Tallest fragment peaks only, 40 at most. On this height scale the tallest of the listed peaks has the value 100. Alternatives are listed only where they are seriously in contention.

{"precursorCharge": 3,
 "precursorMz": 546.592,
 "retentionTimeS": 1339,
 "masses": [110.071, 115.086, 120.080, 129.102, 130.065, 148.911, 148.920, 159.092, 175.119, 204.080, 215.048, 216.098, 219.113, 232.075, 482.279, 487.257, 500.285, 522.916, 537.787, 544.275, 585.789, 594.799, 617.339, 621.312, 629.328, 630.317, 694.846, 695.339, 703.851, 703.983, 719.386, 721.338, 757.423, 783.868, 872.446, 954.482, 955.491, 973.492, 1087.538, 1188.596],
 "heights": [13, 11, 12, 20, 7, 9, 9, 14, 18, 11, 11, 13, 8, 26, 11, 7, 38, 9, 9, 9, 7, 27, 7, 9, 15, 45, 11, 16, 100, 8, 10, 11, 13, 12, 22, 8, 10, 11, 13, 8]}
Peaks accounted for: 175.119 = y1; 500.285 = y4; 629.328 = y5; 757.423 = y6; 872.446 = y7; 973.492 = y8; 487.257 = y8^2; 1087.538 = y9; 544.275 = y9^2; 1188.596 = y10; 594.799 = y10^2; 630.317 = y11^2; 703.851 = y12^2; 783.868 = y13^2; 522.916 = y13^3; 232.075 = b2; 482.279 = y4-18; 955.491 = y8-18; 585.789 = y10-18^2; 621.312 = y11-18^2; 694.846 = y12-18^2; 695.339 = y12-17^2; 204.080 = a2; 216.098 = internal TN; 219.113 = internal FA; 120.080 = immonium F
Likeliest peptide: AC[+57.0215]FATNTDKEPVER
Match probability: 99%
Competing matches: none
Mods: carbamidomethylation on C2
Formula: C68H108N20O25S
Monoisotopic mass: 1636.7515 Da
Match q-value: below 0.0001
Protein match: Transmembrane protein (TGME49_272370, S8F1T1)
Neutral mass: 1636.754 Da
Order taken from the database: P11-E13

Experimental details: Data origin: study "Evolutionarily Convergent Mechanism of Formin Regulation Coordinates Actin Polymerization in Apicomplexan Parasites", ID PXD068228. Source species: Toxoplasma gondii ME49. The sample: strain: ME49; extract: in-gel tryptic digest. The protein sample was treated with trypsin for digestion. Mass spectrometer: Orbitrap Eclipse.